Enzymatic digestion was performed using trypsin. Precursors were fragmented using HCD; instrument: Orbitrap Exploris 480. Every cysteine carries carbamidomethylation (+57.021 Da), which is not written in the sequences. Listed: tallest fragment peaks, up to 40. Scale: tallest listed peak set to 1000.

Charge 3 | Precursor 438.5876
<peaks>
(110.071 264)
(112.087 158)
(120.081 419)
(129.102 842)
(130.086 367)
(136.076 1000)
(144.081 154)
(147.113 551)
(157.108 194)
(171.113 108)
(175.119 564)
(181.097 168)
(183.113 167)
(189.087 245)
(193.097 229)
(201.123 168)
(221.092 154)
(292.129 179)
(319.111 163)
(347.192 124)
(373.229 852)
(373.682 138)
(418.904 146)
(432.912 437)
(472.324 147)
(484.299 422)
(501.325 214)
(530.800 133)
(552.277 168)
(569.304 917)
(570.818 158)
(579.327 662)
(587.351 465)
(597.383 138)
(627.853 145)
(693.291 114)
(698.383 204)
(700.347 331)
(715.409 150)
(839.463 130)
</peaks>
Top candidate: RPTVDMIGLRR 0.99
PTMs: none | Precursor mass error: +0.9 ppm | Share of listed intensity explained: 47% | Cleavages seen: 6 of 10 | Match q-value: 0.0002 | Observed mass: 1312.741 Da | Order not shown by the fragments: T3-D5, G8-R10
Annotation:
y1: 175.119
y4: 501.325
y6(2+): 373.229
y9(2+): 530.800
y10(2+): 579.327
b5: 569.304
b6: 700.347
y1-18: 157.108
y4-17: 484.299
y5-17: 597.383
y10-17(2+): 570.818
b5-17: 552.277
precursor-17(3+): 432.912
int IG: 171.113
int TV-18: 183.113
int TV: 201.123
imm(R-17): 112.087